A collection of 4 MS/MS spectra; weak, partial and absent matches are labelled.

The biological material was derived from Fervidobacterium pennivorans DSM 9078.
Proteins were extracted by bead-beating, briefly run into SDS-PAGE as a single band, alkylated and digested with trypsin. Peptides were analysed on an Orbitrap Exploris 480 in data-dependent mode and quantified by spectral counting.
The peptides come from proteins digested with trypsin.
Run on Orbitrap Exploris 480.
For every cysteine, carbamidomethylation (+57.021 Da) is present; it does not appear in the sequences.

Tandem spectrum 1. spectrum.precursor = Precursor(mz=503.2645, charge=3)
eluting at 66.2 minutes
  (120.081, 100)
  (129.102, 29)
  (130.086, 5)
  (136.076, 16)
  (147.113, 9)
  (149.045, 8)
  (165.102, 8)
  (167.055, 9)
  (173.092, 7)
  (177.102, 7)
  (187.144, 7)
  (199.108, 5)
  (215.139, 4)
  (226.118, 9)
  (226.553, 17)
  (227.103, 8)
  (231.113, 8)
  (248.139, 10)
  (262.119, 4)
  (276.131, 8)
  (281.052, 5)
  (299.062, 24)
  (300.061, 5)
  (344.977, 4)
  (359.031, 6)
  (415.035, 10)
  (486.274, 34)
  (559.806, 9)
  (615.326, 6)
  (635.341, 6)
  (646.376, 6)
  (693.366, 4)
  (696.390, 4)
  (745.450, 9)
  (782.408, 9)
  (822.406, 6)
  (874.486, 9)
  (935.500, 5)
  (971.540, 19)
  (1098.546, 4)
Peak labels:
147.113 y1 +K
646.376 y5
745.450 y6 +V
874.486 y7 +E
971.540 y8 +P
486.274 y8++
559.806 y9++ +F
262.119 b3 +GGF
129.102 y1-H2O
130.086 y1-NH3
615.326 y10-NH3++
199.108 int PE-CO
227.103 int PE
696.390 int PEVEKL
120.081 imm. F
Likeliest peptide: GGFQFPEVEKLEK
Confidence: confident, 99%
Error: -0.1 ppm
Organism: Fervidobacterium pennivorans
Precursor neutral mass: 1506.772 Da
Order not fixed by the main ion series: G1-F3, E9-E12

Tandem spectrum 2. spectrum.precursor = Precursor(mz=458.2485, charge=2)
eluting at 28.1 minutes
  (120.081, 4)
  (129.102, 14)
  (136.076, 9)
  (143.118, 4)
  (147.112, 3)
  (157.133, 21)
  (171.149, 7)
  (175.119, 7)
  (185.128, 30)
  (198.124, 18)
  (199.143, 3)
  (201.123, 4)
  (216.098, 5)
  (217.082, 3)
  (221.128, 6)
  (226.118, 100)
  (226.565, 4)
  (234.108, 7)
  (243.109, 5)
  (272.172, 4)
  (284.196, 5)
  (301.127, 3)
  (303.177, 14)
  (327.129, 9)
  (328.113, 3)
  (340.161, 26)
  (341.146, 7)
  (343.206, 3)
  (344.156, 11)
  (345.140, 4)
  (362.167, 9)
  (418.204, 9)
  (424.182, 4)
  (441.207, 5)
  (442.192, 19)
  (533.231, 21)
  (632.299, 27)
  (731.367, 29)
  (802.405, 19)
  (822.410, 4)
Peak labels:
175.119 y1 +R
303.177 y3 +AG
418.204 y4 +D
533.231 y5 +D
632.299 y6 +V
731.367 y7 +V
802.405 y8 +A
185.128 b2 +IA
284.196 b3 +V
157.133 a2
Likeliest peptide: IAVVDDAGR
Confidence: confident, 99%
Error: +0.3 ppm
Organism: Fervidobacterium pennivorans
Precursor neutral mass: 914.482 Da
Order not fixed by the main ion series: A7-G8

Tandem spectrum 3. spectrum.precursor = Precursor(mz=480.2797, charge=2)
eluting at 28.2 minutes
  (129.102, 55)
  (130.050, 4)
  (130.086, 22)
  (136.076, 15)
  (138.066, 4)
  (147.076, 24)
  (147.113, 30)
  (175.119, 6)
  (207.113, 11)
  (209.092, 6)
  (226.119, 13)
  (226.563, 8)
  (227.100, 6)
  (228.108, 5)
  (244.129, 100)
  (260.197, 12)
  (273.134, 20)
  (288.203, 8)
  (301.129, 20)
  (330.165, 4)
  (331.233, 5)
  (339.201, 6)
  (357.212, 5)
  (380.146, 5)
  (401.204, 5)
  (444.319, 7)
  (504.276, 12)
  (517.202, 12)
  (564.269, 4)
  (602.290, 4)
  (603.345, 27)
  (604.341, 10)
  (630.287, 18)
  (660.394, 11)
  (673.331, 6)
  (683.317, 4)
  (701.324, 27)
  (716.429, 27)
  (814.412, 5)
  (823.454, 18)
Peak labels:
175.119 y1 +R
288.203 y2 +L
504.276 y4 +SE
603.345 y5 +V
716.429 y6 +L
244.129 b2 +DK
357.212 b3 +L
226.119 b2-H2O
227.100 b2-NH3
339.201 b3-H2O
330.165 int SEL
Likeliest peptide: DKLVSELR
Confidence: tentative, 50%
Alternative assignments: DKIVSELR - tentative, 50%
I/L variants: identical fragment masses.
Precursor neutral mass: 958.545 Da

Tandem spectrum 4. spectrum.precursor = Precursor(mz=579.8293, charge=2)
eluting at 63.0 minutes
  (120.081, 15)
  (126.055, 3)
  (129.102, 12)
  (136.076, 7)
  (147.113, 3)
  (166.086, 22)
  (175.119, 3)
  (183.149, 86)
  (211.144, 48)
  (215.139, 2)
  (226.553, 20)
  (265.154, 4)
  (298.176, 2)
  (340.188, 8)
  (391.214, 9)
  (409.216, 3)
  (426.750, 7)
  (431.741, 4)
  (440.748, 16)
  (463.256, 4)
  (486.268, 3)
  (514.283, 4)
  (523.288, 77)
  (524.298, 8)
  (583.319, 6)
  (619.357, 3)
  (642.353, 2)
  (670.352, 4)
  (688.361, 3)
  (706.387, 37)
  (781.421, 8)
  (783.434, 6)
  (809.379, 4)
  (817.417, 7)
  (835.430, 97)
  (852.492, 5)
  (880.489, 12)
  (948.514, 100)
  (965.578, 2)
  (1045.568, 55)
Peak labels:
166.086 y1 +F
265.154 y2 +V
463.256 y4 +PT
619.357 y5 +R
706.387 y6 +S
835.430 y7 +E
948.514 y8 +L
1045.568 y9 +P
523.288 y9++
211.144 b2 +IP
817.417 y7-H2O
409.216 y7-H2O++
514.283 y9-H2O++
183.149 a2
298.176 int PTV
340.188 int PLE
486.268 int LESR
583.319 int PLESR
120.081 imm. F
Likeliest peptide: IPLESRPTVF
Confidence: confident, 99%
Error: -0.4 ppm
Organism: Fervidobacterium pennivorans
Precursor neutral mass: 1157.644 Da
Order not fixed by the main ion series: P7-T8